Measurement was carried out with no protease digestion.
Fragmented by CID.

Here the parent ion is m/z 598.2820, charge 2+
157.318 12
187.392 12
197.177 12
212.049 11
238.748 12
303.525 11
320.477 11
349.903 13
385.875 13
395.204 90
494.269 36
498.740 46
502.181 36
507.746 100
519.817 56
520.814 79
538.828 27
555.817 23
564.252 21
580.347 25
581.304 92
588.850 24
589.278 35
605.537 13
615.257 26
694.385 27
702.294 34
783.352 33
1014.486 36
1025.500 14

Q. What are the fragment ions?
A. 395.204 [y3], 494.269 [y4], 498.740 [b10-H2O²⁺], 502.181 [b5], 507.746 [b10²⁺], 581.304 [y5], 589.278 [parent-H2O²⁺], 615.257 [b6], 694.385 [y6], 702.294 [b7], 783.352 [b8-H2O], 1014.486 [b10]

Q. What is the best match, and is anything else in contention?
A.
1. DAADELSVGRY (0.99)

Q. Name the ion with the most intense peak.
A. The identity of the m/z 507.746 peak is b10²⁺: the first 10 residues (DAADELSVGR), charge 2+.

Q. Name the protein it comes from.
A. Homeobox protein Hox-A9 (HOXA9, P31269), residues 20 to 30.